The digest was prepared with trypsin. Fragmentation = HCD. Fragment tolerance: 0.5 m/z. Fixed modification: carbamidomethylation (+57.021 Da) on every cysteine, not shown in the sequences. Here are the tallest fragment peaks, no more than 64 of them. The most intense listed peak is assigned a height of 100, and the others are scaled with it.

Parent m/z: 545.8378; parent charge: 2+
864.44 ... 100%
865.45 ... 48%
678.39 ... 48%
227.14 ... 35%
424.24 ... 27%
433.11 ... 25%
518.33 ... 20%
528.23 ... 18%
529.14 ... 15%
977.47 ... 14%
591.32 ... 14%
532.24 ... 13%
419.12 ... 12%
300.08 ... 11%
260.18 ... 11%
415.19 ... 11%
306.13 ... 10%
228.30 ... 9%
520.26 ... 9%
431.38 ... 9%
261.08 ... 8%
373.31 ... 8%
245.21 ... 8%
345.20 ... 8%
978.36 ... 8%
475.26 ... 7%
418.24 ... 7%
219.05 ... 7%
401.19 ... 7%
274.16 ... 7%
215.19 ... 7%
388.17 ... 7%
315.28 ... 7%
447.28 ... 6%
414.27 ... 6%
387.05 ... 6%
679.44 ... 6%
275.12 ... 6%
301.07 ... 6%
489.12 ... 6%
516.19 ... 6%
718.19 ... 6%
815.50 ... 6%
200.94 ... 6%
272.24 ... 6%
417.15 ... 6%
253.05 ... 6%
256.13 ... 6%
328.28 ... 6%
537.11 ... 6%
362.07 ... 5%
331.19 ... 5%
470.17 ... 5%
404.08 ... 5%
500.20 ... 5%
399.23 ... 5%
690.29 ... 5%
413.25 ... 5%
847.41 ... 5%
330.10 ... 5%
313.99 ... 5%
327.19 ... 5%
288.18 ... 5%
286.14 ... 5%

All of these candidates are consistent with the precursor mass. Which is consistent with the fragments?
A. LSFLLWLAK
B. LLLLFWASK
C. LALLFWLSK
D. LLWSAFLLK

LLWSAFLLK, choice D.

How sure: very high
Labelled peaks:
260.18	y2
373.31	y3
520.26	y4
591.32	y5
678.39	y6
864.44	y7
977.47	y8
227.14	b2
413.25	b3
500.20	b4
847.41	y7-NH3
679.44	y6 isotope
865.45	y7 isotope
978.36	y8 isotope